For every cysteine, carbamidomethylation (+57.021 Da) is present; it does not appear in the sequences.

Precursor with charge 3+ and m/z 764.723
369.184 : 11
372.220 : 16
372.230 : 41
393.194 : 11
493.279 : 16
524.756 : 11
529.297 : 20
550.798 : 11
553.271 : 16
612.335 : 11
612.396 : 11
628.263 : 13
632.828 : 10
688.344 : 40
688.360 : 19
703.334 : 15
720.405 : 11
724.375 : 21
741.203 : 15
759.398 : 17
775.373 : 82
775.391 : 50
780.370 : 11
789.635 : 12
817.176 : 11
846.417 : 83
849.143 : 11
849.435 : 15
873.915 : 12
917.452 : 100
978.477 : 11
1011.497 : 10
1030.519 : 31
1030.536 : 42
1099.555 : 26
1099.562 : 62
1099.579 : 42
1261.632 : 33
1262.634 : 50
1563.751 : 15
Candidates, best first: {"ITSQVTLNGNAYIAASGCVPQK": 0.90}
Elemental formula: C98H162N28O33S
Calculated monoisotopic mass: 2291.1580 Da
Order taken from the database: I1-V5, T6-N10, G17-V19, P20-K22
Peak annotations:
369.184 : 11 (none)
372.220 : 16 (y3)
372.230 : 41 (none)
393.194 : 11 (none)
493.279 : 16 (none)
524.756 : 11 (none)
529.297 : 20 (b5)
550.798 : 11 (none)
553.271 : 16 (none)
612.335 : 11 (b6-18)
612.396 : 11 (none)
628.263 : 13 (none)
632.828 : 10 (y12(2+))
688.344 : 40 (y6)
688.360 : 19 (none)
703.334 : 15 (none)
720.405 : 11 (none)
724.375 : 21 (none)
741.203 : 15 (none)
759.398 : 17 (none)
775.373 : 82 (y7)
775.391 : 50 (none)
780.370 : 11 (none)
789.635 : 12 (none)
817.176 : 11 (none)
846.417 : 83 (y8)
849.143 : 11 (none)
849.435 : 15 (none)
873.915 : 12 (y17-17(2+))
917.452 : 100 (y9)
978.477 : 11 (none)
1011.497 : 10 (b10-17)
1030.519 : 31 (y20-18(2+))
1030.536 : 42 (y10)
1099.555 : 26 (none)
1099.562 : 62 (none)
1099.579 : 42 (b11)
1261.632 : 33 (none)
1262.634 : 50 (b12)
1563.751 : 15 (none)

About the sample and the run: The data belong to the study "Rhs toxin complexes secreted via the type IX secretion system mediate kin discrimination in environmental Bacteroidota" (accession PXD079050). The sample was obtained from Chryseobacterium nematophagum. Recorded for this sample: material: culture supernatant (secreted proteins); genotype: wild type; time: overnight culture; extract: TCA precipitation. Digestion protease: trypsin. The mass spectrometer used for acquisition was timsTOF HT.